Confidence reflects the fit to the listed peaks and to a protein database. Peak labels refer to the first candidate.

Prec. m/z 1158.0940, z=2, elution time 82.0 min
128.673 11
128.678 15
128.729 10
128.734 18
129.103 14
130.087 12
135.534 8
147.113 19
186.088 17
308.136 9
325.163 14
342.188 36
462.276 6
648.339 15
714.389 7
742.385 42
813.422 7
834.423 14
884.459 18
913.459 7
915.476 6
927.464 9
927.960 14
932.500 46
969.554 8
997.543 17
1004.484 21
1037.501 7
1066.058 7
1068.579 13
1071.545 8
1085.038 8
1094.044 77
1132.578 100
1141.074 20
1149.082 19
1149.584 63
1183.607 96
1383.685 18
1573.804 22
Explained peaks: 129.10 (y1-H2O); 130.09 (y1-NH3); 147.11 (y1); 186.09 (b2); 325.16 (b3-NH3); 342.19 (b3); 462.28 (y4); 648.34 (y6); 714.39 (a7); 742.39 (b7); 813.42 (b8); 834.42 (b16^2); 884.46 (b9); 915.48 (y8-NH3); 927.46 (b18^2); 927.96 (b18^2 isotope); 932.50 (y8); 969.55 (a10); 997.54 (b10); 1068.58 (b11); 1085.04 (b21^2); 1132.58 (y10); 1149.08 (p-H2O^2); 1149.58 (p-NH3^2); 1183.61 (b12); 1383.69 (b14); 1573.80 (y15)
First choice: GQRASLEAAIADAEQRGEMAIK
Conf.: almost certain
Modified residues: none; Theoretical neutral mass: 2314.1699 Da; Mass error: +1.5 ppm; From protein: Keratin, type II cytoskeletal 8 (Krt8, P11679); Protein's organism: Mus musculus; Observed mass: 2314.173 Da

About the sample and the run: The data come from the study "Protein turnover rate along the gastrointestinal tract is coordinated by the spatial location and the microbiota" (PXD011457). organism=Mus musculus. Sample conditions: fraction: SAX fraction pH 3. Protein digestion was performed with trypsin. How were the ions fragmented? By HCD.